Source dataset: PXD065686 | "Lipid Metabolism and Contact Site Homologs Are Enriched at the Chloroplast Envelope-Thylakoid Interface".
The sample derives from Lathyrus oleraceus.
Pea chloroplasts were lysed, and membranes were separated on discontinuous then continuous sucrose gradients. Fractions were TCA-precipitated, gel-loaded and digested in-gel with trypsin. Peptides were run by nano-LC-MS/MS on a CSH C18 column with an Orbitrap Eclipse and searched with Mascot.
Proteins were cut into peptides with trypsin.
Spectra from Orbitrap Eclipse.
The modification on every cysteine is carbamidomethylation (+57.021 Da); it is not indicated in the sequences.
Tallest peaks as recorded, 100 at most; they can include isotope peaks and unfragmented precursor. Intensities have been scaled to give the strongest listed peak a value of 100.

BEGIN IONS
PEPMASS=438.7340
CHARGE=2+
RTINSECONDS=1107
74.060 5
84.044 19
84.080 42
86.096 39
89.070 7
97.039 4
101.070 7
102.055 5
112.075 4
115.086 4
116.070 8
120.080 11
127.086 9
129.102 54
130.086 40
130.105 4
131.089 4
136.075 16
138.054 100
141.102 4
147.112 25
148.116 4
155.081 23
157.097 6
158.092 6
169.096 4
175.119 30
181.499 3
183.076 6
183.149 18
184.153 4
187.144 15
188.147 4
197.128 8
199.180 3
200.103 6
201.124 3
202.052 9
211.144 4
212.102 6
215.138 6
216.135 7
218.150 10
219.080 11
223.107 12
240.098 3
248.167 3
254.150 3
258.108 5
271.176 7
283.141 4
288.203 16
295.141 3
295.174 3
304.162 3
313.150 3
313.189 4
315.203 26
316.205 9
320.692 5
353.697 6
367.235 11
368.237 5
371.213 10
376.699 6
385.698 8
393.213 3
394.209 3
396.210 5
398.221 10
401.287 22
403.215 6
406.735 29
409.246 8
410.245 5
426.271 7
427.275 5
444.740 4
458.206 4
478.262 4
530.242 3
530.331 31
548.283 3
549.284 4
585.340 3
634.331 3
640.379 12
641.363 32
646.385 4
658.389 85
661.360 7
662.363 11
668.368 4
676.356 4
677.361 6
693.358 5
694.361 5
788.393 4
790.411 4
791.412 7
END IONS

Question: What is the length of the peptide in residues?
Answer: Peptide length = 7 residues.

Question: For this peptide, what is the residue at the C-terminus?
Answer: R = arginine.

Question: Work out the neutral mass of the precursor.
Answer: Using (m/z − 1.00728) × 2, the mass is 875.453 Da.

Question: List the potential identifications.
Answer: {"AM[Oxidation]QEILR": 0.99}

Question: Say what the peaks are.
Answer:
E-H2O immonium: 84.044
L/I immonium: 86.096
Q immonium: 101.070
E immonium: 102.055
b(2)-CH4SO: 155.081
y(1)-NH3: 158.092
y(1): 175.119
b(2): 219.080
y(2)-NH3: 271.176
b(3)-CH4SO: 283.141
y(2): 288.203
y(5)-H2O(2+): 320.692
y(6)-H2O(2+): 394.209
y(3): 401.287
y(6)(2+): 403.215
precursor-CH4SO(2+): 406.735
y(4): 530.331
y(5)-H2O: 640.379
y(5)-NH3: 641.363
y(5): 658.389
y(6)-NH3: 788.393
Probably co-isolated: SKPIPPGGTYPAK, charge 3, m/z 438.25; its peaks: y(1) 147.112, b(2) 216.135, y(2) 218.150, b(3) 313.189, y(3) 315.203, b(4) 426.271, y(4) 478.262, y(7) 693.358, y(8) 790.411